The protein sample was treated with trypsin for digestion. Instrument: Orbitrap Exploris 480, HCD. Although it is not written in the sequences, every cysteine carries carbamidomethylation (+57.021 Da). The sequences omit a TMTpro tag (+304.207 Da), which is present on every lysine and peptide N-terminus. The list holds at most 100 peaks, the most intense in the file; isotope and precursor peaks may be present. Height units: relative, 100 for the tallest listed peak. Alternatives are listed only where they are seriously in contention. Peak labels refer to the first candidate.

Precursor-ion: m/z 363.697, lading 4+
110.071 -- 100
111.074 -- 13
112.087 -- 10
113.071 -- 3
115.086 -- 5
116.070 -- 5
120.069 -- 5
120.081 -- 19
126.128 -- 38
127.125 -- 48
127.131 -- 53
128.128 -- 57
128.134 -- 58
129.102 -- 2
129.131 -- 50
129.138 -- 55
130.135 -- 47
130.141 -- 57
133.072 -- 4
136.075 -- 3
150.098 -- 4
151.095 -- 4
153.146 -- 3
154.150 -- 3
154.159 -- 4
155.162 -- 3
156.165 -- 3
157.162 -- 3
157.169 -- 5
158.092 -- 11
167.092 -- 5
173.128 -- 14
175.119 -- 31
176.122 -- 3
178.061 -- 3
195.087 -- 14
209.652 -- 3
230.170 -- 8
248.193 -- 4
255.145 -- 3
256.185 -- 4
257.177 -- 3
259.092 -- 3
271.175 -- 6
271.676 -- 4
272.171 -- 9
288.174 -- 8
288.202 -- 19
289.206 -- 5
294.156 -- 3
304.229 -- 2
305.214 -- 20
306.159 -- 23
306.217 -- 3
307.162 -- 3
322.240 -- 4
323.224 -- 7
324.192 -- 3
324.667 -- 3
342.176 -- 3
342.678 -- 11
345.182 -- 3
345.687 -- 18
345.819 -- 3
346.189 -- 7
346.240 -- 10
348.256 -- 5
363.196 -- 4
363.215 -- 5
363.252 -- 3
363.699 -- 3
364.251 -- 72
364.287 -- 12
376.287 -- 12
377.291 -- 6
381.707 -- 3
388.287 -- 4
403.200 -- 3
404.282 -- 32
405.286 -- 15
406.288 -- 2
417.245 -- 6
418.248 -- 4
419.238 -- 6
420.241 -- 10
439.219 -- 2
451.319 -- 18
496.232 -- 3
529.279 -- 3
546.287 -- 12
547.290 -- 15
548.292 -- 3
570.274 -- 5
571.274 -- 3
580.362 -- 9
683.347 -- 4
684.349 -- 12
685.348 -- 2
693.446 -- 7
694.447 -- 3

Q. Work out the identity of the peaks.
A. [(175.119, "y1+"), (272.171, "y2+"), (419.238, "y3+"), (288.174, "y4++"), (345.687, "y5++"), (403.200, "y6++"), (496.232, "y8++"), (324.192, "b3++"), (381.707, "b4++"), (439.219, "b5++"), (345.182, "b6+++"), (158.092, "y1-NH3+"), (255.145, "y2-NH3+"), (363.699, "prec++++"), (112.087, "R-NH3 immonium"), (120.081, "F immonium"), (305.214, "intact tag"), (126.128, "reporter"), (127.125, "reporter"), (127.131, "reporter"), (128.128, "reporter"), (128.134, "reporter"), (129.131, "reporter"), (129.138, "reporter"), (130.135, "reporter"), (130.141, "reporter"), (176.122, "y1+ M+1"), (306.217, "intact tag M+1"), (346.189, "y5++ M+1")]

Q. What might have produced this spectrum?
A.
1. RADDDRFPR, probability 0.99

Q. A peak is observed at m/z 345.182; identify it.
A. It is b6+++ at m/z 345.182: the first 6 residues (RADDDR), charge 3+.

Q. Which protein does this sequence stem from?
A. Eukaryotic translation initiation factor 3 subunit A (EIF3A, Q14152), residues 1151 to 1159.

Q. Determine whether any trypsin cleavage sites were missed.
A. 2, after R1 and R6.